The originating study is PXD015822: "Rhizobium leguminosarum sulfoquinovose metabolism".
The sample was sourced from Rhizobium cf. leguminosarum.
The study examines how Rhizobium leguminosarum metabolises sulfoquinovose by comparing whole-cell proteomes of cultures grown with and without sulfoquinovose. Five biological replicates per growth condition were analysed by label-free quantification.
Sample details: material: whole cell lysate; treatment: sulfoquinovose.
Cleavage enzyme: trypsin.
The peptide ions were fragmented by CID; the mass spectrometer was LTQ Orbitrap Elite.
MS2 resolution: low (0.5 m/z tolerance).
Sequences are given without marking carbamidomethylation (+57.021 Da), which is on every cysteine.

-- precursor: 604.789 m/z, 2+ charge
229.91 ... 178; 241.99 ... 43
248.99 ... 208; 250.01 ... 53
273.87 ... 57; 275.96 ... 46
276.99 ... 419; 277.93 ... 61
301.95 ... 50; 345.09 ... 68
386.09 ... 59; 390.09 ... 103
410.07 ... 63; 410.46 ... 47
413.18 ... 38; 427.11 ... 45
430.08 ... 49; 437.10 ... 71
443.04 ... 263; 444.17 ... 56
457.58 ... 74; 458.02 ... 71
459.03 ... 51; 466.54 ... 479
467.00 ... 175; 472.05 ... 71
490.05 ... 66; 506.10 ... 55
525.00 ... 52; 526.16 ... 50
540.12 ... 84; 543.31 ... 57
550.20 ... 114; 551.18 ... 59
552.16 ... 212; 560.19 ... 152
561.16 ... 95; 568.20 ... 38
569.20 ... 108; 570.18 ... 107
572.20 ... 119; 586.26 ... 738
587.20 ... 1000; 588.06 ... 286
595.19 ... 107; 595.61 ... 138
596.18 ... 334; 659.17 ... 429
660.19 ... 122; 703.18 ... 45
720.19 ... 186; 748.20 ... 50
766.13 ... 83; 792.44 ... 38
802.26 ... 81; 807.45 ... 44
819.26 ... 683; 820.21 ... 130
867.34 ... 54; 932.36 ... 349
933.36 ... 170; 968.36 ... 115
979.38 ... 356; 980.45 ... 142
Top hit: YLICSEGRPN
Confidence: 99%
Intensity explained: 50%
Backbone bonds with an ion: 7 of 9
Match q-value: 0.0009
Peptide ends: one end was not made by the enzyme
Residues whose order the peaks leave open: Y1-L2, P9-N10
Annotated peaks:
229.91 ... 178 y_2+; 241.99 ... 43 ?
248.99 ... 208 a_2+; 250.01 ... 53 ?
273.87 ... 57 ?; 275.96 ... 46 ?
276.99 ... 419 b_2+; 277.93 ... 61 ?
301.95 ... 50 ?; 345.09 ... 68 ?
386.09 ... 59 y_3+; 390.09 ... 103 b_3+
410.07 ... 63 y_7++; 410.46 ... 47 ?
413.18 ... 38 ?; 427.11 ... 45 ?
430.08 ... 49 ?; 437.10 ... 71 ?
443.04 ... 263 y_4+; 444.17 ... 56 y_4+ iso1
457.58 ... 74 ?; 458.02 ... 71 ?
459.03 ... 51 ?; 466.54 ... 479 y_8++
467.00 ... 175 ?; 472.05 ... 71 ?
490.05 ... 66 ?; 506.10 ... 55 ?
525.00 ... 52 ?; 526.16 ... 50 ?
540.12 ... 84 ?; 543.31 ... 57 ?
550.20 ... 114 b_4+; 551.18 ... 59 ?
552.16 ... 212 ?; 560.19 ... 152 ?
561.16 ... 95 ?; 568.20 ... 38 ?
569.20 ... 108 ?; 570.18 ... 107 ?
572.20 ... 119 y_5+; 586.26 ... 738 ?
587.20 ... 1000 ?; 588.06 ... 286 ?
595.19 ... 107 ?; 595.61 ... 138 ?
596.18 ... 334 parent-H2O++; 659.17 ... 429 y_6+
660.19 ... 122 y_6+ iso1; 703.18 ... 45 ?
720.19 ... 186 ?; 748.20 ... 50 b_6-H2O+
766.13 ... 83 b_6+; 792.44 ... 38 ?
802.26 ... 81 y_7-NH3+; 807.45 ... 44 ?
819.26 ... 683 y_7+; 820.21 ... 130 y_7+ iso1
867.34 ... 54 ?; 932.36 ... 349 y_8+
933.36 ... 170 y_8+ iso1; 968.36 ... 115 ?
979.38 ... 356 b_8+; 980.45 ... 142 b_8+ iso1